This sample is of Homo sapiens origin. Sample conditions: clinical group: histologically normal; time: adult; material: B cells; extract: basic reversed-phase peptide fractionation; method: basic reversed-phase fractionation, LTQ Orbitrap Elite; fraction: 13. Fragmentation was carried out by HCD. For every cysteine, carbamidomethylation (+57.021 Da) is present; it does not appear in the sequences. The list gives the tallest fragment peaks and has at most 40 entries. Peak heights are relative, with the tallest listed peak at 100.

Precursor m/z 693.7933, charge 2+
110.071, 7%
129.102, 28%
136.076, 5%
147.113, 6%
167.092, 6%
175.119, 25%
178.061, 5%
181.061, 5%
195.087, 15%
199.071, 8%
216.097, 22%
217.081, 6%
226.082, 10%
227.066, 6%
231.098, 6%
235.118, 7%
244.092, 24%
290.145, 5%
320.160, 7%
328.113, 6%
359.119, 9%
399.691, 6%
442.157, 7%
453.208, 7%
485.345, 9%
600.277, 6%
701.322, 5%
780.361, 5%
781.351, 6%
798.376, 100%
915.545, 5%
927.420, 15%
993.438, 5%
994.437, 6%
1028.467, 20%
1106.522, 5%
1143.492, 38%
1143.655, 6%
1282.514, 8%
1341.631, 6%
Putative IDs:
1) NEDTEPTFYDR (prob. 0.99)
PTMs: none; Bond coverage: 9 of 10; Protein: Rapamycin-insensitive companion of mTOR (RICTOR, Q6R327); Taxon: Homo sapiens; Neutral mass: 1385.572 Da
Peaks accounted for: 798.376 y6; 1143.492 y9; 175.119 y1; 244.092 b2; 216.097 a2; 1028.467 y8; 927.420 y7; 226.082 b2-H2O; 359.119 b3; 199.071 int. DT-H2O; 453.208 y3; 442.157 b4-H2O; 217.081 int. DT; 399.691 y6(2+); 600.277 y4; 227.066 b2-NH3; 781.351 y6-NH3; 231.098 int. TE; 701.322 y5; 290.145 y2; 136.076 imm Y; 780.361 y6-H2O